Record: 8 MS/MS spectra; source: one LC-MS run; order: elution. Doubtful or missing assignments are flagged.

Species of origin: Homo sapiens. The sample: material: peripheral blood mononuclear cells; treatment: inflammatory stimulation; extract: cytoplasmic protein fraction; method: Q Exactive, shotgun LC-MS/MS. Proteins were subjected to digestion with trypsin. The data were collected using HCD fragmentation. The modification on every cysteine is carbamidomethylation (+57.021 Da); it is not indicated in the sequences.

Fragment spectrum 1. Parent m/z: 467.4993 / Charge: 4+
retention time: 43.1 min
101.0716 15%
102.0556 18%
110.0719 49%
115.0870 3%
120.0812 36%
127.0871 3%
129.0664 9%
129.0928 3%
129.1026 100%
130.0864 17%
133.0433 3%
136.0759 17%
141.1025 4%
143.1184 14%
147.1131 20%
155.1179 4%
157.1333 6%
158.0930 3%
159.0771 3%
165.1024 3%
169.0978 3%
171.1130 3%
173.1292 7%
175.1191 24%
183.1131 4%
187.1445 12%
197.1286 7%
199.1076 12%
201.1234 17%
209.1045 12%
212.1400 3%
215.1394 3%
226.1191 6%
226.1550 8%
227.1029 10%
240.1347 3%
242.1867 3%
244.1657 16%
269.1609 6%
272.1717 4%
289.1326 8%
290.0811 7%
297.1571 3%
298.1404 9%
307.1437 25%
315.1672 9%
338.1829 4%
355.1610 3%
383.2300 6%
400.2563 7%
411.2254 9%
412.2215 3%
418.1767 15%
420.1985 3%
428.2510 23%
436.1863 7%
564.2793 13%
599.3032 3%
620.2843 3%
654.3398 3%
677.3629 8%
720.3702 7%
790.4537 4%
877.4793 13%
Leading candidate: KADLPEQAHSIIKECK
Conf.: 0.99
Source protein: Apoptotic protease-activating factor 1 (APAF1, O14727) | Residues the ladder does not order: K1-D3, P5-E6, Q7-H9
Labelled peaks: immonium Q 101.0716; immonium E 102.0556; immonium H 110.0719; y1-H2O 129.1026; y1-NH3 130.0864; immonium C(cam) 133.0433; y1 147.1131; b2-NH3 183.1131; y2-H2O 289.1326; b3-H2O 297.1571; b3-NH3 298.1404; y2 307.1437; b3 315.1672; internal-HSI 338.1829; internal-PEQ 355.1610; a4 400.2563; b4-NH3 411.2254; y3-H2O 418.1767; b4 428.2510; y3 436.1863; y4 564.2793; b6 654.3398; y5 677.3629; y12 2+ 720.3702; y6 790.4537; y7 877.4793

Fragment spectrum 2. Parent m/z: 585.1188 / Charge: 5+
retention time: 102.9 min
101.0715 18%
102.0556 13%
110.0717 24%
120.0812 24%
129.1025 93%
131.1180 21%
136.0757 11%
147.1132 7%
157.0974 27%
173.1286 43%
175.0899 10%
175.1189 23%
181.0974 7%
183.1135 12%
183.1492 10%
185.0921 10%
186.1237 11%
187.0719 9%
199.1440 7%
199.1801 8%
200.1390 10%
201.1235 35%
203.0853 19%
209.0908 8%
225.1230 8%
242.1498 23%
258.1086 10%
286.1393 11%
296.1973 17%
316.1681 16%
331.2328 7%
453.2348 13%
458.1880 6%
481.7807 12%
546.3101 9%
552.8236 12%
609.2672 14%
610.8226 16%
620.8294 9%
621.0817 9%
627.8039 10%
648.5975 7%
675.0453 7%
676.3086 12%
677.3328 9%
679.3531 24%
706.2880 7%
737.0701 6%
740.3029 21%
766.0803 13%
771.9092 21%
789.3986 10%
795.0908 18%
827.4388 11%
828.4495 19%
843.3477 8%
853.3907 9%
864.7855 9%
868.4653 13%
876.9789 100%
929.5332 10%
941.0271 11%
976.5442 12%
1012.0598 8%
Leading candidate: LSLQPSSGEAAKPLGKHEEGRFSGLLGR
Conf.: 0.99
Source protein: Pro-interleukin-16 (IL16, Q14005) | Residues the ladder does not order: L1-S2, L3-Q4, G8-E9, G15-K16, G20-G27
Labelled peaks: immonium Q 101.0715; immonium E 102.0556; immonium H 110.0717; immonium F 120.0812; internal-PS-CO 157.0974; a2 173.1286; y1 175.1189; b2-H2O 183.1135; internal-PS 185.0921; internal-GK 186.1237; internal-GE 187.0719; internal-AK 200.1390; b2 201.1235; internal-LQ 242.1498; internal-GEA 258.1086; b3-H2O 296.1973; y12 3+ 453.2348; internal-PSSGE 458.1880; y9 2+ 481.7807; y11 2+ 610.8226; y19 3+ 675.0453; y12 2+ 679.3531; y21 3+ 737.0701; y22 3+ 766.0803; y14 2+ 771.9092; y23 3+ 795.0908; y24 3+ 827.4388; y15 2+ 828.4495; y16-NH3 2+ 868.4653; y16 2+ 876.9789; y17 2+ 941.0271; y18 2+ 976.5442; y19 2+ 1012.0598

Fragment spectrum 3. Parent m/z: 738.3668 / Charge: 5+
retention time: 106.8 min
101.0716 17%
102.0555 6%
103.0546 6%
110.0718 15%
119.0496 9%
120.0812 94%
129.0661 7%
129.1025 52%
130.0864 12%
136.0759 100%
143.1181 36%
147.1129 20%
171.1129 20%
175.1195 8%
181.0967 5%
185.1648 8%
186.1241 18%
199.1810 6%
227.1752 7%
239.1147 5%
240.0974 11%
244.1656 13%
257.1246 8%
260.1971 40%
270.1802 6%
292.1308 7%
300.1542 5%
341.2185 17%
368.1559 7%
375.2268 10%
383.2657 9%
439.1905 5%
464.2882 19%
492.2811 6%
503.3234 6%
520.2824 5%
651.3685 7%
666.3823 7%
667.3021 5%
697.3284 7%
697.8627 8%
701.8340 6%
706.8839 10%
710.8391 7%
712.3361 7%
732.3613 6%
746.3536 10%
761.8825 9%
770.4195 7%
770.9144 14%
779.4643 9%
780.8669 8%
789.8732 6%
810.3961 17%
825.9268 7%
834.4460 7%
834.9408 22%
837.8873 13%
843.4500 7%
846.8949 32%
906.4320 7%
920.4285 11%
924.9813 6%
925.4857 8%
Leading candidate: AVETKDERFEQSASNFYQQQAEGHKLYKDLK
Conf.: 0.99
Source protein: Bridging integrator 2 (BIN2, Q9UBW5) | Residues the ladder does not order: A1-V2, T4-S12, A21-K25
Labelled peaks: immonium Q 101.0716; immonium E 102.0555; immonium H 110.0718; immonium F 120.0812; y1-H2O 129.1025; y1-NH3 130.0864; immonium Y 136.0759; a2 143.1181; y1 147.1129; b2 171.1129; internal-QQ 257.1246; y2 260.1971; internal-YQ 292.1308; b3 300.1542; y3 375.2268; y4 503.3234; y11 2+ 651.3685; y5 666.3823; b12-H2O 2+ 701.8340; y12-NH3 2+ 706.8839; b12 2+ 710.8391; b13 2+ 746.3536; y13-H2O 2+ 770.4195; y13-NH3 2+ 770.9144; y6 779.4643; b14-H2O 2+ 780.8669; b14 2+ 789.8732; y14-H2O 2+ 834.4460; y14-NH3 2+ 834.9408; b15-H2O 2+ 837.8873; y14 2+ 843.4500; b15 2+ 846.8949; b16 2+ 920.4285; y15 2+ 924.9813; y15 2+ iso1 925.4857

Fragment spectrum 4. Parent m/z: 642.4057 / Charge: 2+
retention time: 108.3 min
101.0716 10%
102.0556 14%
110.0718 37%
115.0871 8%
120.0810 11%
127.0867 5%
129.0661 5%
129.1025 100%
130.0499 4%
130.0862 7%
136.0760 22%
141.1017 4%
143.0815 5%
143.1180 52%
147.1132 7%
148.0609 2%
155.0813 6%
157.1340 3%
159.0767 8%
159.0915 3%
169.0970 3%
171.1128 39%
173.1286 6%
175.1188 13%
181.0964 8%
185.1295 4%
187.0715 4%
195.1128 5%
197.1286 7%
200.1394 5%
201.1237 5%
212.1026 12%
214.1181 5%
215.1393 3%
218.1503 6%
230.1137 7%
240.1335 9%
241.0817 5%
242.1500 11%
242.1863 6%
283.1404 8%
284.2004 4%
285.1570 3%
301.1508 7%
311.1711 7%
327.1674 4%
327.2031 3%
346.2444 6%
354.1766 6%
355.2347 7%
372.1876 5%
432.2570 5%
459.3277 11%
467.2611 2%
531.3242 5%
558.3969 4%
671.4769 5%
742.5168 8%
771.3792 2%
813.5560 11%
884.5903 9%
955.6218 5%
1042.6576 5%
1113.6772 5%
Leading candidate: AVASAAAALVLKAK
Conf.: 0.99
Source protein: Talin-1 (TLN1, Q9Y490) | Residues the ladder does not order: A1-V2
Labelled peaks: y1-H2O 129.1025; y1-NH3 130.0862; a2 143.1180; y1 147.1132; b2 171.1128; y2-H2O 200.1394; y2-NH3 201.1237; internal-ASA-H2O 212.1026; internal-AAA 214.1181; y2 218.1503; internal-ASA 230.1137; b3 242.1500; internal-AAAA 285.1570; internal-ASAA 301.1508; b4-H2O 311.1711; internal-AAAL 327.2031; y3 346.2444; internal-AALV 355.2347; y4 459.3277; y5 558.3969; y6 671.4769; y7 742.5168; y8 813.5560; y9 884.5903; y10 955.6218; y11 1042.6576

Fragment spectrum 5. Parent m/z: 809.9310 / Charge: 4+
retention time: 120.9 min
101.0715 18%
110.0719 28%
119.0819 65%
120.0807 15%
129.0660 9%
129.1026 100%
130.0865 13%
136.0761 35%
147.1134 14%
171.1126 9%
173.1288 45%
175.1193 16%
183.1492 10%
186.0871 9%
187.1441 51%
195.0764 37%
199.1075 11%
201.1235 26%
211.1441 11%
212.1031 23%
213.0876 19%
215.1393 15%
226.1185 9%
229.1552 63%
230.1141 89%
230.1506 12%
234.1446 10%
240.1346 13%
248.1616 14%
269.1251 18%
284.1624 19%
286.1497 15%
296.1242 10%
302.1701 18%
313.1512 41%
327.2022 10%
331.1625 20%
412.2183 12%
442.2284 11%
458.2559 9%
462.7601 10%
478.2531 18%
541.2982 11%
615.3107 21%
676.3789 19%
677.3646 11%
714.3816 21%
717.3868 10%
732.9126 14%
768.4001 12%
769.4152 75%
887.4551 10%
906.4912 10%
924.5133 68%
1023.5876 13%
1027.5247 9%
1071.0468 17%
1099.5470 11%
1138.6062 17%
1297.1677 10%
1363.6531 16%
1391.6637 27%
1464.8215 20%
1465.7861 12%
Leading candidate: TQTVTISDNANAVKSEIPTKDVPIVHTETK
Conf.: 0.90
Source protein: Protein 4.1 (EPB41, P11171) | Residues the ladder does not order: T1-Q2, V4-I6, S7-I17, P18-K20, P23-I24, T27-E28
Labelled peaks: immonium Q 101.0715; immonium H 110.0719; y1-H2O 129.1026; y1-NH3 130.0865; y1 147.1134; b2-H2O 212.1031; b2-NH3 213.0876; b2 230.1141; y2-H2O 230.1506; y2 248.1616; internal-TVT-H2O 284.1624; internal-TVT 302.1701; b3-H2O 313.1512; internal-PTK 327.2022; b3 331.1625; b4-H2O 412.2183; internal-PTKD 442.2284; y8 2+ 462.7601; y4 478.2531; internal-PTKDV 541.2982; y5 615.3107; internal-PIVHTE 677.3646; y6 714.3816; y13 2+ 732.9126; y8 924.5133; y9 1023.5876; y10 1138.6062; y24 2+ 1297.1677; y13 1464.8215

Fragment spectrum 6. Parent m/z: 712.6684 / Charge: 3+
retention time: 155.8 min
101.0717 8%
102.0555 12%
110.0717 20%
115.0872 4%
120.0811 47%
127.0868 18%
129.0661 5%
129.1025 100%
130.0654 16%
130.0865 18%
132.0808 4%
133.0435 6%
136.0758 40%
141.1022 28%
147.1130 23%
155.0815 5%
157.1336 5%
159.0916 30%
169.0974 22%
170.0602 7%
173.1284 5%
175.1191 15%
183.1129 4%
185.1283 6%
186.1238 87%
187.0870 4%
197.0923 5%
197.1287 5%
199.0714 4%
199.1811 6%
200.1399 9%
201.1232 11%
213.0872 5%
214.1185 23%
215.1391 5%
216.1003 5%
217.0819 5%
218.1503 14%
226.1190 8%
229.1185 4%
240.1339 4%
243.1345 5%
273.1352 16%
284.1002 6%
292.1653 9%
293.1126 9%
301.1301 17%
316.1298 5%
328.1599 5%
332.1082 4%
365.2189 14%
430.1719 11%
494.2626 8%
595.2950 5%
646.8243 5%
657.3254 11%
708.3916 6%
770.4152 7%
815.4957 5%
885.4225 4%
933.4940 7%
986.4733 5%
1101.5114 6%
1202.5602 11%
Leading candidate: NVNWEYKTDTDLYEFAK
Conf.: 0.99
Source protein: Peptidylprolyl isomerase domain and WD repeat-containing protein 1 (PPWD1, Q96BP3) | Residues the ladder does not order: N1-V2, W4-K7, D9-D11
Labelled peaks: immonium E 102.0555; immonium F 120.0811; y1-H2O 129.1025; y1-NH3 130.0865; immonium Y 136.0758; y1 147.1130; immonium W 159.0916; y3 2+ 183.1129; a2 186.1238; b2-NH3 197.0923; internal-TD-H2O 199.0714; y2-H2O 200.1399; y2-NH3 201.1232; b2 214.1185; internal-TD 217.0819; y2 218.1503; internal-DL 229.1185; internal-NW-CO 273.1352; internal-YK 292.1653; internal-EY 293.1126; internal-NW 301.1301; internal-WE 316.1298; b3 328.1599; internal-DTD 332.1082; y3 365.2189; internal-NWE 430.1719; y4 494.2626; y5 657.3254; y6 770.4152; y9 1101.5114; y10 1202.5602

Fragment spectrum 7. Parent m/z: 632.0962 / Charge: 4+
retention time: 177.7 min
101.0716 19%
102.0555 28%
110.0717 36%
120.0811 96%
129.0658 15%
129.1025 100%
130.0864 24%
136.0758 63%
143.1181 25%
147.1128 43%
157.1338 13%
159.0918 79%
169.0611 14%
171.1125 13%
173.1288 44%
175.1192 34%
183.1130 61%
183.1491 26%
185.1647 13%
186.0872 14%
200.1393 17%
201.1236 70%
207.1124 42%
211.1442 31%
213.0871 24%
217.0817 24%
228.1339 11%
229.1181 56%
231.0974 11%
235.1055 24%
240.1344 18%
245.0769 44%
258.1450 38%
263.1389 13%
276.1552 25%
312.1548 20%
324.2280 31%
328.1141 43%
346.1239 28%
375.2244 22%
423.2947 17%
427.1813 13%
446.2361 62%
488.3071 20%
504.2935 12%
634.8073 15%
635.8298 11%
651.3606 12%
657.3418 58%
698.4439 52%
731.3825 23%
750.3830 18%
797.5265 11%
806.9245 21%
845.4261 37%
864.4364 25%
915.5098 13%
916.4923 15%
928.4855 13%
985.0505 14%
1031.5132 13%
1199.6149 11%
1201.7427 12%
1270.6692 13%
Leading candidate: LDETVAYEQKFGPHLVPILVEK
Conf.: 0.90
Source protein: Rho GTPase-activating protein 25 (ARHGAP25, P42331) | Residues the ladder does not order: L1-D2, E3-V16, P17-I18
Labelled peaks: immonium Q 101.0716; immonium E 102.0555; immonium H 110.0717; immonium F 120.0811; y1-H2O 129.1025; y1-NH3 130.0864; immonium Y 136.0758; y1 147.1128; a2 201.1236; b2 229.1181; y2-H2O 258.1450; y2 276.1552; internal-PIL 324.2280; internal-DET-H2O 328.1141; internal-DET 346.1239; y3 375.2244; internal-LVPI 423.2947; y4 488.3071; y6 698.4439

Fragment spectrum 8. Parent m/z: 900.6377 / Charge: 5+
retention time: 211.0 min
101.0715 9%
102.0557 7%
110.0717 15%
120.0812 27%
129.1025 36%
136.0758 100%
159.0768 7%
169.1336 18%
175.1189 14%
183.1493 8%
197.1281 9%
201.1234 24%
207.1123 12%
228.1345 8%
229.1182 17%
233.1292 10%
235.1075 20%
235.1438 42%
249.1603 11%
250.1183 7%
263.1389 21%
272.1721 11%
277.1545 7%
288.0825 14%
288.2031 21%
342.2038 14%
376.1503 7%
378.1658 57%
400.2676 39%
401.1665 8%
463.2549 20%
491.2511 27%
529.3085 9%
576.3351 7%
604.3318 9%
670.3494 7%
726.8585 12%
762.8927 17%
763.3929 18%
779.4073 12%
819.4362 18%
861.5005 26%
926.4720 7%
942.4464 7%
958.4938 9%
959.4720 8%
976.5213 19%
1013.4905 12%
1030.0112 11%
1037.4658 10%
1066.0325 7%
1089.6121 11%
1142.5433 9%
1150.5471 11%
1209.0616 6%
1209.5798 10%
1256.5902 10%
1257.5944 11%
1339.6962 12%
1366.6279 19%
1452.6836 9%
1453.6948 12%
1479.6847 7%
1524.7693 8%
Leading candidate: YVDILPYDYNRVELSEIN(deam)GDAGSNYINASYIDGFKEPRK
Conf.: 0.70
Lower-ranked matches: YVDILPYDYNRVELSEINGDAGSN(deam)YINASYIDGFKEPRK (prob. 0.15); none of these (prob. 0.15)
The peaks do not settle the modification site.
Source protein: Receptor-type tyrosine-protein phosphatase C (PTPRC, P08575)
Labelled peaks for the first candidate: immonium E 102.0557; immonium F 120.0812; y1-H2O 129.1025; immonium Y 136.0758; internal-AS 159.0768; internal-LS 201.1234; internal-IN 228.1345; internal-DI 229.1182; a2 235.1438; internal-YI-CO 249.1603; b2 263.1389; internal-YI 277.1545; internal-N(deam)GD 288.0825; internal-DIL 342.2038; internal-PYD 376.1503; b3 378.1658; y3 400.2676; internal-IN(deam)GD 401.1665; a4 463.2549; b4 491.2511; y4 529.3085; a5 576.3351; b5 604.3318; y11 2+ 670.3494; y13 2+ 762.8927; y13 2+ iso1 763.3929; y14 2+ 819.4362; y7 861.5005; y8-H2O 958.4938; y8 976.5213; y18 2+ 1030.0112; y9 1089.6121; b9 1142.5433; y22 2+ 1209.0616; b10 1256.5902; b10 iso1 1257.5944; y11 1339.6962; b26-NH3 2+ 1479.6847; y13 1524.7693